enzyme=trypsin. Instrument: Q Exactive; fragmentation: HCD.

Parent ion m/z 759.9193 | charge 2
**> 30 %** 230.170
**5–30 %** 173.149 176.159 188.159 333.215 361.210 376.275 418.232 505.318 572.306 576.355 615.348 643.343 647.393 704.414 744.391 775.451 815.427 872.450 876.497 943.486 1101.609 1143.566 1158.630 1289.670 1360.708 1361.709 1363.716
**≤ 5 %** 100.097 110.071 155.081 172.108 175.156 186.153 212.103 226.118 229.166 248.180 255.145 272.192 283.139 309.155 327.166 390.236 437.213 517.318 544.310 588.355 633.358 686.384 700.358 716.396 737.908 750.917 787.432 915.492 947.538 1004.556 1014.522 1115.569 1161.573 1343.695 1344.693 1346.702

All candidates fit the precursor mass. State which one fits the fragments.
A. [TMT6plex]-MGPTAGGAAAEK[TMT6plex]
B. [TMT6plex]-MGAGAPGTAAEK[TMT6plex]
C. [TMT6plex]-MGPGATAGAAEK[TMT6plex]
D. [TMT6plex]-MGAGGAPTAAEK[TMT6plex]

Selected: C, [TMT6plex]-MGPGATAGAAEK[TMT6plex].

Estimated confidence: confident, 99%
Ions assigned: 376.275 y1, 505.318 y2, 576.355 y3, 647.393 y4, 704.414 y5, 775.451 y6, 876.497 y7, 947.538 y8, 1004.556 y9, 1101.609 y10, 1158.630 y11, 361.210 b1, 418.232 b2, 572.306 b4, 643.343 b5, 744.391 b6, 815.427 b7, 872.450 b8, 943.486 b9, 1014.522 b10, 1143.566 b11, 333.215 a1, 390.236 a2, 544.310 a4, 615.348 a5, 716.396 a6, 787.432 a7, 915.492 a9, 1115.569 a11, 750.917 prec-H2O(2+), 155.081 int. GP, 212.103 int. GPG, 226.118 int. PGA, 283.139 int. GPGA, 327.166 int. PGAT, 230.170 cleaved tag